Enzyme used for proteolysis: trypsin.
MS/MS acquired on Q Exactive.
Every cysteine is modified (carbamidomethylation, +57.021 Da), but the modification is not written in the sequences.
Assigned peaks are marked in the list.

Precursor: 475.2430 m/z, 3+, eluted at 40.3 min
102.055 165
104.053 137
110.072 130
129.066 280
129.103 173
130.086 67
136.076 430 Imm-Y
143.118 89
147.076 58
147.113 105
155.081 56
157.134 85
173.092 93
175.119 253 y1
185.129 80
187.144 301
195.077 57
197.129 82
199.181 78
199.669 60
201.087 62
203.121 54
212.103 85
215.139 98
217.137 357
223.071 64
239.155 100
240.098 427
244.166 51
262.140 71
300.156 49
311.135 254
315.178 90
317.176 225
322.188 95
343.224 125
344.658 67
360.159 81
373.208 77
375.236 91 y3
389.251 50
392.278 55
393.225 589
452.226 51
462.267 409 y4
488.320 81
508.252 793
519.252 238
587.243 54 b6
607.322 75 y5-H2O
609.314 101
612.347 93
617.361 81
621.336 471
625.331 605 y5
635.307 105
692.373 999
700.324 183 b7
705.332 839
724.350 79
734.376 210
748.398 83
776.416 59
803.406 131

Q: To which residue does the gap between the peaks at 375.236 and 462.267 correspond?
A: The match is serine (S): gap 87.031, residue mass 87.032.

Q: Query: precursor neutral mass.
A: The neutral mass is 1422.707 Da, from (m/z − 1.00728) × 3.

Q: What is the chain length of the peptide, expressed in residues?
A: It has 13 residues.

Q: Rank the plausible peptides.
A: {"GNDGKDLVYSLSR": 0.99}

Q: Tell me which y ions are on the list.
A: y1, y3, y4 and y5.

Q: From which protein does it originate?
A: Restriction endonuclease subunit M (FUT82_14570, A0AAE6IVJ0, Treponema phagedenis), residues 300 to 312.

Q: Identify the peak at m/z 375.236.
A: m/z 375.236: y3, the last 3 residues (LSR), charge 1+.

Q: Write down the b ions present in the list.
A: b6 and b7.